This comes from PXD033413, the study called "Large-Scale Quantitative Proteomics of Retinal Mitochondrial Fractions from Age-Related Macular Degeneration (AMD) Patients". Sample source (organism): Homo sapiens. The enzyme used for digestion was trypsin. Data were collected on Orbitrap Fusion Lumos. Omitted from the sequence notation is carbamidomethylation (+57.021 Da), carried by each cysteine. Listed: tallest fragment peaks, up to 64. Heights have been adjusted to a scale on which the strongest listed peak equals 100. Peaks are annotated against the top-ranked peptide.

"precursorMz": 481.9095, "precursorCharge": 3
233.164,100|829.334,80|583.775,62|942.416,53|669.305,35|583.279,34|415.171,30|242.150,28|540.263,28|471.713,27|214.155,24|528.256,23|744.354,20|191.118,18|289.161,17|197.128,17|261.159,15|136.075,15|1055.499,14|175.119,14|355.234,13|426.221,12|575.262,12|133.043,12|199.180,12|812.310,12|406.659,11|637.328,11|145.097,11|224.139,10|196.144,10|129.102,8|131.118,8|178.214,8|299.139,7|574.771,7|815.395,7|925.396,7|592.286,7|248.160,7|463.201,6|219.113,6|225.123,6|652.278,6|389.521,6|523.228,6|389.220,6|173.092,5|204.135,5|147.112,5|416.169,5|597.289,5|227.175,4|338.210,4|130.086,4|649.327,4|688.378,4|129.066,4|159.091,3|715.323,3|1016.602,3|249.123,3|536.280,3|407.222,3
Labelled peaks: {"imm. C(cam)": 133.043, "y1": 175.119, "LL-CO internal": 199.180, "LQ-CO internal": 214.155, "LL internal": 227.175, "a2": 233.164, "LQ internal": 242.150, "b2": 261.159, "y2": 289.161, "LQL internal": 355.234, "b3": 389.220, "y6-NH3++": 406.659, "y6++": 415.171, "y3": 426.221, "y7-NH3++": 463.201, "y7++": 471.713, "y8++": 528.256, "y4": 540.263, "y9-H2O++": 583.279, "y9-NH3++": 583.775, "y9++": 592.286, "y5-NH3": 652.278, "y5": 669.305, "y6-NH3": 812.310, "y6": 829.334, "y7-NH3": 925.396, "y7": 942.416, "y8": 1055.499}
Peptide call: FLQLLCENHNR
Posterior probability: 99%
Modified residues: only the fixed ones; Theoretical neutral mass: 1442.7089 Da; Precursor error: -1.5 ppm; Intensity explained: 72%; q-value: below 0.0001; Stretches of unproven order: F1-L2